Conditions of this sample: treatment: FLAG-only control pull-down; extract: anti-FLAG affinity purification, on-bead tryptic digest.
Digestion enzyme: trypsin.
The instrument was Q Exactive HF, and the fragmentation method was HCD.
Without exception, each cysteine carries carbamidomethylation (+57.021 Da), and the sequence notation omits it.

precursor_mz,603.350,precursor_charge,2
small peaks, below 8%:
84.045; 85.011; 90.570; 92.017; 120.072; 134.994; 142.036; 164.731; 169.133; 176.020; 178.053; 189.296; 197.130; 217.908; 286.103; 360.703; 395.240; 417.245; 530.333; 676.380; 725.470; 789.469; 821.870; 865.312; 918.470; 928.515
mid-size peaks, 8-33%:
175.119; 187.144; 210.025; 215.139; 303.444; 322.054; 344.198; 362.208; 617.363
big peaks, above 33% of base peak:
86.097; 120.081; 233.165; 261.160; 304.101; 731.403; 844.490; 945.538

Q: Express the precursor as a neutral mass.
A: Subtract 1.00728 from the m/z and multiply the result by 2: 1204.685 Da.

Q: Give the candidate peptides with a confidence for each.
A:
* FLTLNSLLER (confident, 99%)

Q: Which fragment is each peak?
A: E-H2O immonium = 84.045 | L/I immonium = 86.097 | F immonium = 120.081 | y(1) = 175.119 | int(LT-CO) = 187.144 | int(LT-H2O) = 197.130 | int(LT) = 215.139 | a(2) = 233.165 | b(2) = 261.160 | b(3)-H2O = 344.198 | b(3) = 362.208 | y(3) = 417.245 | y(4) = 530.333 | y(5) = 617.363 | y(6) = 731.403 | y(7) = 844.490 | y(8)-NH3 = 928.515 | y(8) = 945.538

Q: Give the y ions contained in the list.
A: y1, y3, y4, y5, y6, y7 and y8.